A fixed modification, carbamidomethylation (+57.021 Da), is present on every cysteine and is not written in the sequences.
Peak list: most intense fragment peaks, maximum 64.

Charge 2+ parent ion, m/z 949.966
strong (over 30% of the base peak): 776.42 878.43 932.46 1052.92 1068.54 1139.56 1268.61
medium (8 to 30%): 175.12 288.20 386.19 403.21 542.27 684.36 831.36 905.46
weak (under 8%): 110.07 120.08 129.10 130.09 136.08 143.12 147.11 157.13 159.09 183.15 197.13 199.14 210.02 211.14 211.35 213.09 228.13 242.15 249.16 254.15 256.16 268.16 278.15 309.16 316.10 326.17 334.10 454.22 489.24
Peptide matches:
- AIGM(ox)ELEAYEPYLDLR | very strong, 99%
Chemical formula: C85H131N19O28S; Monoisotopic mass: 1897.9132 Da
Fragment matches: 136.08 -> Imm-Y | 157.13 -> a(2) | 175.12 -> y(1) | 242.15 -> b(3) | 288.20 -> y(2) | 334.10 -> internal GM(ox)E | 454.22 -> b(5)-CH4SO | 776.42 -> y(6) | 905.46 -> y(7) | 1068.54 -> y(8) | 1139.56 -> y(9) | 1268.61 -> y(10)

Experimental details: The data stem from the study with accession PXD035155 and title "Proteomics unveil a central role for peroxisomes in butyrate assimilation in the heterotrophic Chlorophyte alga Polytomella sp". This sample is of Polytomella sp. SAG 198.80 origin. Sample conditions: strain: SAG 198.80; material: cells; medium: HAP medium with acetate (1 gC/L); time: exponential growth phase. Protease for the digest: trypsin. The data come from Q Exactive HF.